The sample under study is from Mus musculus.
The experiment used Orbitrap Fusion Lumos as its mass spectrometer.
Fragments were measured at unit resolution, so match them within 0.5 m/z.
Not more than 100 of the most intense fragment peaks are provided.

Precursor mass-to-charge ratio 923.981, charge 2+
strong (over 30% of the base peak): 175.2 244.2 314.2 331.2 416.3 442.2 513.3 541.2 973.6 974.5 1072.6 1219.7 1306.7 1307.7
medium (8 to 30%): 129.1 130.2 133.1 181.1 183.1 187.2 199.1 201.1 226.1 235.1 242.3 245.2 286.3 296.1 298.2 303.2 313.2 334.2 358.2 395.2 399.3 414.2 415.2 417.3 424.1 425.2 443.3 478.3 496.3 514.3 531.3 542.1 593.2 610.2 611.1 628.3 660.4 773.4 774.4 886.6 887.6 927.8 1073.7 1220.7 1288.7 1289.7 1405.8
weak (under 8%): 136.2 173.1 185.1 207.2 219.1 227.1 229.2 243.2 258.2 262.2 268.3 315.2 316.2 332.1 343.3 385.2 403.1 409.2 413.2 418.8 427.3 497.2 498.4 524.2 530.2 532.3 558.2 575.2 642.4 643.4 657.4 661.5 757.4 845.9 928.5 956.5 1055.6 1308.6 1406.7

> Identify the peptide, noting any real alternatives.
[Ammonia-loss]-QSDQVSFVSLIEDLKR, 99%

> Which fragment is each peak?
175.2 y(1), 181.1 b(2)-H2O, 199.1 b(2), 286.3 y(2)-NH3 or a(3), 296.1 b(3)-H2O, 303.2 y(2), 314.2 b(3), 399.3 y(3)-NH3, 414.2 a(4), 416.3 y(3), 417.3 y(3) isotope, 442.2 b(4), 443.3 b(4) isotope, 513.3 a(5), 524.2 b(5)-NH3, 531.3 y(4), 532.3 y(4) isotope, 541.2 b(5), 542.1 b(5) isotope, 610.2 b(6)-H2O, 628.3 b(6), 642.4 y(5)-H2O, 643.4 y(5)-NH3, 660.4 y(5), 661.5 y(5) isotope, 757.4 b(7)-H2O, 773.4 y(6), 774.4 y(6) isotope, 886.6 y(7), 887.6 y(7) isotope, 956.5 y(8)-NH3, 973.6 y(8), 974.5 y(8) isotope, 1055.6 y(9)-NH3, 1072.6 y(9), 1073.7 y(9) isotope, 1219.7 y(10), 1220.7 y(10) isotope, 1288.7 y(11)-H2O, 1289.7 y(11)-NH3, 1306.7 y(11), 1307.7 y(11) isotope, 1405.8 y(12), 1406.7 y(12) isotope

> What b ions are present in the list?
b2, b3, b4, b5 and b6.

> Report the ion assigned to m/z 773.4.
The identity of the m/z 773.4 peak is y(6): the last 6 residues (IEDLKR), charge 1+.

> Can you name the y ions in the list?
y1, y2, y3, y4, y5, y6, y7, y8, y9, y10, y11 and y12.

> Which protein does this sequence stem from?
Kinectin (Ktn1, Q61595), residues 789 to 804.